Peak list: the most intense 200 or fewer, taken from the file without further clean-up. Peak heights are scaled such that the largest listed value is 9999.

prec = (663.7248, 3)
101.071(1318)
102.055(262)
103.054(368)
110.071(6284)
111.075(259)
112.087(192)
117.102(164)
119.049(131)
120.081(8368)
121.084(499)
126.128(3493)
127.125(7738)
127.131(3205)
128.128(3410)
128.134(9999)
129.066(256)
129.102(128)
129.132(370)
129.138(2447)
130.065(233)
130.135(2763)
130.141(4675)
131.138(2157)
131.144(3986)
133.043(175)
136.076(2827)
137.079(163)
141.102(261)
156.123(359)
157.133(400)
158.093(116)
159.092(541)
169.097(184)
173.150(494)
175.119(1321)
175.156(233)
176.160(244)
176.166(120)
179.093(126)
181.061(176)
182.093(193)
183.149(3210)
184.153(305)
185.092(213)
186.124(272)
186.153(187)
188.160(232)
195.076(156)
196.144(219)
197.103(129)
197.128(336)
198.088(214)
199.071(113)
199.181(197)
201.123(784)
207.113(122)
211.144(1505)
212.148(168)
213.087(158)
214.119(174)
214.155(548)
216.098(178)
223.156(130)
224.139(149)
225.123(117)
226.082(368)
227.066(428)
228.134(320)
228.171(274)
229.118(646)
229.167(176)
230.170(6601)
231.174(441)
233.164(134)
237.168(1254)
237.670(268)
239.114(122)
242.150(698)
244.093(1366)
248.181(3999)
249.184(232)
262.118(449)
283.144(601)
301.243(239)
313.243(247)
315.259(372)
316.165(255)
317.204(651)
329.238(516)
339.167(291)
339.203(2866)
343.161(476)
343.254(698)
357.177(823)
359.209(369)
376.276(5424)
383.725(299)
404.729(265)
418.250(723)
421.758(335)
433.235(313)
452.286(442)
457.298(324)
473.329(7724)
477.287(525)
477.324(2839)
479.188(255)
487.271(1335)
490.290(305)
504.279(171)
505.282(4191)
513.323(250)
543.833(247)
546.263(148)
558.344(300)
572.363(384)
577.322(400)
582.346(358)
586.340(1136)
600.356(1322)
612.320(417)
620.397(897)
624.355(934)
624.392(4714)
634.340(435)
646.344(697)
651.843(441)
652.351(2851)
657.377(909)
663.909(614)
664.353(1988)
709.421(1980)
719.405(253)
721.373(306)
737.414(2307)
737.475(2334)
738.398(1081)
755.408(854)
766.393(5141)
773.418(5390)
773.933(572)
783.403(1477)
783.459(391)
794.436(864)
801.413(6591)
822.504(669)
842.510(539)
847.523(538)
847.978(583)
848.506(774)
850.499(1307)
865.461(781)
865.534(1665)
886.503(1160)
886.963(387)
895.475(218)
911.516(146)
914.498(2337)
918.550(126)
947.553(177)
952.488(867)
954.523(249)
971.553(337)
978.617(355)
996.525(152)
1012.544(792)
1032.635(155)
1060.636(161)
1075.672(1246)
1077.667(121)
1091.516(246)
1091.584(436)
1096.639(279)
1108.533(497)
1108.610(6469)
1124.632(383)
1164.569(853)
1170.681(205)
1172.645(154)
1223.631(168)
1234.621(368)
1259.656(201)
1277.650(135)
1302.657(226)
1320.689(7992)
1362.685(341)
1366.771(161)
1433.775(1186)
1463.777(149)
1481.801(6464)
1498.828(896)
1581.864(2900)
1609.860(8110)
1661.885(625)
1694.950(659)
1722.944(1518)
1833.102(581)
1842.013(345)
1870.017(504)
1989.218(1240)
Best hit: (tmt)-LM(ox)SSHLPIQIFTK(tmt)
Assignment confidence: confident, 99%
PTMs: a TMT 6/10/11-plex tag on the N-terminus, oxidation on M2 and a TMT 6/10/11-plex tag on K13
Elemental formula: C86[13C]8H155N19[15N]2O23S
Theoretical neutral mass: 1988.1534 Da
Precursor mass error: -0.4 ppm
Cleavages seen: 11 of 12
Protein: Sulfotransferase 2B1 (SULT2B1, O00204)
Location: 121-133
Organism: Homo sapiens
Marked peaks:
128.134 → reporter
120.081 → immonium F
127.125 → reporter
230.170 → cleaved tag
801.413 → b5
110.071 → immonium H
376.276 → y1
773.418 → a5
624.392 → y3
130.141 → reporter
131.144 → reporter
126.128 → reporter
128.128 → reporter
127.131 → reporter
339.203 → int. PIQ
477.324 → y2
130.135 → reporter
129.138 → reporter
914.498 → b6
737.475 → y4
737.414 → b5-64
131.138 → reporter
865.534 → y5
783.403 → b5-18
600.356 → b4-64
101.071 → immonium Q
850.499 → b6-64
1075.672 → y7
886.503 → a6
848.506 → y5-17
343.254 → b1
646.344 → b4-18
847.523 → y5-18
121.084 → immonium F M+1
452.286 → int. LPIQ
231.174 → cleaved tag M+1
577.322 → b3
1124.632 → b8
315.259 → a1
129.132 → reporter
978.617 → y6
490.290 → b2
1096.639 → a8
111.075 → immonium H M+1
513.323 → b3-64
947.553 → b7-64
1060.636 → b8-64

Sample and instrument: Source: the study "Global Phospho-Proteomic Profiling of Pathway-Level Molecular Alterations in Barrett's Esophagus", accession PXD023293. The origin of the sample is Homo sapiens. Sample conditions: material: esophageal biopsy; multiplexed: Barrett's esophagus, paired adjacent normal and non-Barrett's control biopsies. Proteolysis was carried out with trypsin. Spectrometer: Q Exactive HF-X. Where isotope peaks gave a fragment's charge, it was converted to its singly charged m/z.